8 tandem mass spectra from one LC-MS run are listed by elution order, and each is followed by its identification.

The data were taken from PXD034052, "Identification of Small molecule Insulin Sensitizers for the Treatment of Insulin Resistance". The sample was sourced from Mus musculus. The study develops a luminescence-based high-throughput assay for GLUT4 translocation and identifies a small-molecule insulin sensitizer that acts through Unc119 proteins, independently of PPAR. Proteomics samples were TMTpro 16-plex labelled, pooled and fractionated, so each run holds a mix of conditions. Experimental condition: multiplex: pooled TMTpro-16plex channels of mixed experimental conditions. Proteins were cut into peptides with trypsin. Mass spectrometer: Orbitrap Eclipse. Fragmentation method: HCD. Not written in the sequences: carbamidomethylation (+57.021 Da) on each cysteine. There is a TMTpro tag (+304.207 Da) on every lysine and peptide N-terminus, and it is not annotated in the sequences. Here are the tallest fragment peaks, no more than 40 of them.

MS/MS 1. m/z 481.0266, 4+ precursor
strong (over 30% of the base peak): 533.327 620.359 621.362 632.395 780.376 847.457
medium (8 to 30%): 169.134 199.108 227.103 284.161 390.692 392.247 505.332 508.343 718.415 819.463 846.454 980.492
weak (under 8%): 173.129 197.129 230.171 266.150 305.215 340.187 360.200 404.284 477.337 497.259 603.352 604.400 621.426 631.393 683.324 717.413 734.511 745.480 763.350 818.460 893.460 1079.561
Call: VEVLPVSLPGEHGQR, probability 99%
Cleavages seen: 11 of 14 | Observed mass: 1920.077 Da | Order not fixed by the main ion series: G10-E11, G13-R15
Identified fragments: 360.20 [y3 +GQR], 497.26 [y4 +H], 683.32 [y6 +GE], 780.38 [y7 +P], 390.69 [y7++], 893.46 [y8 +L], 980.49 [y9 +S], 1079.56 [y10 +V], 404.28 [b1 +V], 533.33 [b2 +E], 632.40 [b3 +V], 745.48 [b4 +L], 763.35 [y7-NH3], 505.33 [a2], 604.40 [a3], 266.15 [internal PVS-H2O], 284.16 [internal PVS], 305.22 [cleaved tag]

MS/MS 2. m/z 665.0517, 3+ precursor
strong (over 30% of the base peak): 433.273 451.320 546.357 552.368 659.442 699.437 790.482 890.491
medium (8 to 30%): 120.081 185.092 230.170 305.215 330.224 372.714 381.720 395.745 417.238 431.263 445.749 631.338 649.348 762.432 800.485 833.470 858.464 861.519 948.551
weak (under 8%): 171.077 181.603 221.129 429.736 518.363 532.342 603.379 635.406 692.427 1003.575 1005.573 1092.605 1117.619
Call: QILMASGSTTFTK, probability 99%
Cleavages seen: 12 of 12 | Observed mass: 1992.133 Da | Order not fixed by the main ion series: none
Identified fragments: 451.32 [y1 +K], 552.37 [y2 +T], 699.44 [y3 +F], 800.49 [y4 +T], 433.27 [b1 +Q], 546.36 [b2 +I], 659.44 [b3 +L], 790.48 [b4 +M], 861.52 [b5 +A], 948.55 [b6 +S], 1005.57 [b7 +G], 1092.61 [b8 +S], 518.36 [a2], 120.08 [imm F], 305.22 [cleaved tag]

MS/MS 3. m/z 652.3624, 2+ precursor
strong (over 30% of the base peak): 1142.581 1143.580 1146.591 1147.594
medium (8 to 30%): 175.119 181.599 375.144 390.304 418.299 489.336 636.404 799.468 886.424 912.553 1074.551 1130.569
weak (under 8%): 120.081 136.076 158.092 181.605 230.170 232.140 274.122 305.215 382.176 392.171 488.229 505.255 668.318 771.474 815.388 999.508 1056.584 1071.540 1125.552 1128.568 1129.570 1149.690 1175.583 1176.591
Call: LAFYLCGR, probability 99%
Cleavages seen: 7 of 7 | Observed mass: 1302.710 Da | Order not fixed by the main ion series: none
Identified fragments: 175.12 [y1 +R], 232.14 [y2 +G], 392.17 [y3 +C], 505.26 [y4 +L], 668.32 [y5 +Y], 815.39 [y6 +F], 886.42 [y7 +A], 418.30 [b1 +L], 489.34 [b2 +A], 636.40 [b3 +F], 799.47 [b4 +Y], 912.55 [b5 +L], 158.09 [y1-NH3], 375.14 [y3-NH3], 488.23 [y4-NH3], 390.30 [a1], 771.47 [a4], 382.18 [internal AFY], 120.08 [imm F], 136.08 [imm Y], 305.22 [cleaved tag]

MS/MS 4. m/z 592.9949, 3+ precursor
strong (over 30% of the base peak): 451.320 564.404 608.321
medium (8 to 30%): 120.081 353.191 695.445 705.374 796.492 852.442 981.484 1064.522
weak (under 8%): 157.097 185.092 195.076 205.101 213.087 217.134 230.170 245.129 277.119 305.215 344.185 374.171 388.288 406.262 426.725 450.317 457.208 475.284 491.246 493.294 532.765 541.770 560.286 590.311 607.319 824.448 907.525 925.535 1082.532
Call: TSDPFETMLK, probability 99%
Cleavages seen: 9 of 9 | Observed mass: 1775.963 Da | Order not fixed by the main ion series: none
Identified fragments: 451.32 [y1 +K], 564.40 [y2 +L], 695.45 [y3 +M], 796.49 [y4 +T], 925.54 [y5 +E], 406.26 [b1 +T], 493.29 [b2 +S], 608.32 [b3 +D], 705.37 [b4 +P], 852.44 [b5 +F], 981.48 [b6 +E], 1082.53 [b7 +T], 907.53 [y5-H2O], 475.28 [b2-H2O], 590.31 [b3-H2O], 1064.52 [b7-H2O], 824.45 [a5], 185.09 [internal DP-CO], 213.09 [internal DP], 217.13 [internal PF-CO], 245.13 [internal PF], 277.12 [internal FE], 374.17 [internal PFE], 120.08 [imm F], 305.22 [cleaved tag]

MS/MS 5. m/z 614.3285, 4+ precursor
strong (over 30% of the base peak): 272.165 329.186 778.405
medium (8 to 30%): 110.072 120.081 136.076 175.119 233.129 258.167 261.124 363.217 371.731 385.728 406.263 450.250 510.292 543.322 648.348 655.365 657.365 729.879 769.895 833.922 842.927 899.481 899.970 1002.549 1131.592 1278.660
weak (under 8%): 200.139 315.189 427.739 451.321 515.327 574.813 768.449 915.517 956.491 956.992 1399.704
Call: THNLEPYFESFINNLRR, probability 99%
Cleavages seen: 10 of 16 | Observed mass: 2453.285 Da | Order not fixed by the main ion series: S10-R16
Identified fragments: 175.12 [y1 +R], 510.29 [y8++], 574.81 [y9++ +E], 648.35 [y10++ +F], 729.88 [y11++ +Y], 778.41 [y12++ +P], 842.93 [y13++ +E], 956.49 [y15++ +NL], 406.26 [b1 +T], 543.32 [b2 +H], 272.17 [b2++], 657.37 [b3 +N], 329.19 [b3++], 385.73 [b4++ +L], 450.25 [b5++ +E], 655.37 [y5-NH3], 768.45 [y6-NH3], 915.52 [y7-NH3], 1002.55 [y8-NH3], 1131.59 [y9-NH3], 1278.66 [y10-NH3], 769.90 [y12-NH3++], 833.92 [y13-H2O++], 515.33 [a2], 233.13 [internal PY-CO], 261.12 [internal PY], 110.07 [imm H], 120.08 [imm F], 136.08 [imm Y], 956.99 [y15++ 13C]

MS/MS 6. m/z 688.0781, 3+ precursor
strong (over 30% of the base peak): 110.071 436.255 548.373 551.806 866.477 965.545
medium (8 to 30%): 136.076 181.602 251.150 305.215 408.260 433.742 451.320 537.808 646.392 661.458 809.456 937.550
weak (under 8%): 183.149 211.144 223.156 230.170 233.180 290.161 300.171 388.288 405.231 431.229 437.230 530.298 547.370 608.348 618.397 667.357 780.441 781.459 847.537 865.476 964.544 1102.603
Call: MPLYGVHLWLPK, probability 99%
Cleavages seen: 10 of 11 | Observed mass: 2061.212 Da | Order not fixed by the main ion series: P2-L3
Identified fragments: 451.32 [y1 +K], 548.37 [y2 +P], 661.46 [y3 +L], 847.54 [y4 +W], 436.26 [b1 +M], 646.39 [b3 +PL], 809.46 [b4 +Y], 866.48 [b5 +G], 965.55 [b6 +V], 1102.60 [b7 +H], 551.81 [b7++], 608.35 [b8++ +L], 408.26 [a1], 618.40 [a3], 781.46 [a4], 937.55 [a6], 183.15 [internal PL-CO], 211.14 [internal PL], 223.16 [internal HL-CO], 251.15 [internal HL], 300.17 [internal LW], 431.23 [internal PLYG], 437.23 [internal HLW], 530.30 [internal PLYGV], 667.36 [internal PLYGVH], 110.07 [imm H], 136.08 [imm Y], 305.22 [cleaved tag]

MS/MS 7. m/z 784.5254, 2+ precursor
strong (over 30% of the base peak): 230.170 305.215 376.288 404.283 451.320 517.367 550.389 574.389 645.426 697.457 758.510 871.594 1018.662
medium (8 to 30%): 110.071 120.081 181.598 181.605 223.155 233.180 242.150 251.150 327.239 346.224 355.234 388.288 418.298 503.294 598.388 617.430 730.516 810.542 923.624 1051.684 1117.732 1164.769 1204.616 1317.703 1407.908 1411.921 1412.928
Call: VLGALLFVK, probability 99%
Cleavages seen: 8 of 8 | Observed mass: 1567.036 Da | Order not fixed by the main ion series: none
Identified fragments: 451.32 [y1 +K], 550.39 [y2 +V], 697.46 [y3 +F], 810.54 [y4 +L], 923.62 [y5 +L], 1051.68 [y7 +GA], 1164.77 [y8 +L], 404.28 [b1 +V], 517.37 [b2 +L], 574.39 [b3 +G], 645.43 [b4 +A], 758.51 [b5 +L], 871.59 [b6 +L], 1018.66 [b7 +F], 1117.73 [b8 +V], 376.29 [a1], 617.43 [a4], 730.52 [a5], 242.15 [internal LGA], 355.23 [internal LGAL], 120.08 [imm F], 305.22 [cleaved tag]

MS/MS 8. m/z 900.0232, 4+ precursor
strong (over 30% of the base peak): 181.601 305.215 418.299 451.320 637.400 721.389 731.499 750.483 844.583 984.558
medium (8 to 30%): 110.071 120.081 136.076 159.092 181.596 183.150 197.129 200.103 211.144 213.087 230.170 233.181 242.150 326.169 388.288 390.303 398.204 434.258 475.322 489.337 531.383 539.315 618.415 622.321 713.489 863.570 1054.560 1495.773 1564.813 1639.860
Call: ILSLICNNSSEKPTAQQLQILWK, probability 90%
Cleavages seen: 10 of 22 | Observed mass: 3596.064 Da | Order not fixed by the main ion series: C6-K12, P13-Q19
Identified fragments: 451.32 [y1 +K], 637.40 [y2 +W], 750.48 [y3 +L], 863.57 [y4 +I], 418.30 [b1 +I], 531.38 [b2 +L], 618.42 [b3 +S], 731.50 [b4 +L], 844.58 [b5 +I], 984.56 [b12++], 713.49 [b4-H2O], 390.30 [a1], 200.10 [internal AQ], 242.15 [internal QL], 398.20 [internal PTAQ], 159.09 [imm W], 305.22 [cleaved tag]